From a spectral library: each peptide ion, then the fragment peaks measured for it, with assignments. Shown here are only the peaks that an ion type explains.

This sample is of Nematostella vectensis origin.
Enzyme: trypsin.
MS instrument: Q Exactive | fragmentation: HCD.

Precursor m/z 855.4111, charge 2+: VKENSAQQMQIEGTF
120.0815 966 imm F
166.0868 999 y(1)+
249.1245 281 y(2)-H2O+
267.1343 805 y(2)+
306.1466 559 y(3)-H2O+
324.1508 138 y(3)+
435.1931 128 y(4)-H2O+
453.1999 133 y(4)+
471.2545 127 b(4)+
548.2747 139 y(5)-H2O+
566.2819 136 y(5)+
572.7755 150 b(10)++
629.3230 381 b(6)+
757.3892 368 b(7)+
846.3934 150 prec-H2O++
885.4456 316 b(8)+
1016.4763 313 b(9)+
1144.5350 535 b(10)+
1257.6324 457 b(11)+
1386.6637 312 b(12)+
Reliability: 90%

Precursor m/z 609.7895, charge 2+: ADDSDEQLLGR
86.0971 320 imm L/I
88.0405 46 imm D
101.0719 37 imm Q
102.0554 44 imm E
159.0769 389 a(2)+
175.0726 53 internal-DS-CO
175.1193 191 y(1)+
185.0566 59 internal-DS-H2O
187.0720 624 b(2)+
203.0670 175 internal-DS
215.1153 57 y(2)-NH3+
231.0622 52 internal-DD
232.1411 999 y(2)+
300.0836 49 internal-DDS-H2O
302.0988 193 b(3)+
318.0927 62 internal-DDS
345.2255 512 y(3)+
371.1202 44 b(4)-H2O+
458.3108 370 y(4)+
486.1475 48 b(5)-H2O+
504.1573 51 b(5)+
586.3712 381 y(5)+
697.4080 37 y(6)-H2O+
715.4137 422 y(6)+
830.4395 377 y(7)+
917.4671 412 y(8)+
1032.5085 416 y(9)+
Reliability: 99%

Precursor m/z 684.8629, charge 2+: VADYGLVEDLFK
102.0556 91 imm E
120.0814 657 imm F
129.1028 238 y(1)-H2O+
130.0871 83 y(1)-NH3+
136.0762 546 imm Y
143.1184 901 a(2)+
147.1133 183 y(1)+
171.1134 738 b(2)+
185.1658 301 internal-LV-CO
201.1237 111 internal-VE-CO
213.1602 968 internal-LV
221.0933 70 internal-YG
229.1188 271 internal-VE
251.1034 459 internal-DY-CO
270.1823 85 internal-GLV
279.0992 125 internal-DY
286.1406 999 b(3)+
294.1820 229 y(2)+
336.1190 192 internal-DYG
342.2028 336 internal-LVE
344.1459 81 internal-VED
407.1584 97 internal-ADYG
407.2664 185 y(3)+
421.2086 205 a(4)+
449.2062 80 b(4)+
522.2947 230 y(4)+
619.3073 68 b(6)+
651.3383 283 y(5)+
750.4064 542 y(6)+
863.4949 247 y(7)+
920.5101 914 y(8)+
1083.5809 371 y(9)+
1198.6008 640 y(10)+
1269.6405 252 y(11)+
Reliability: 99%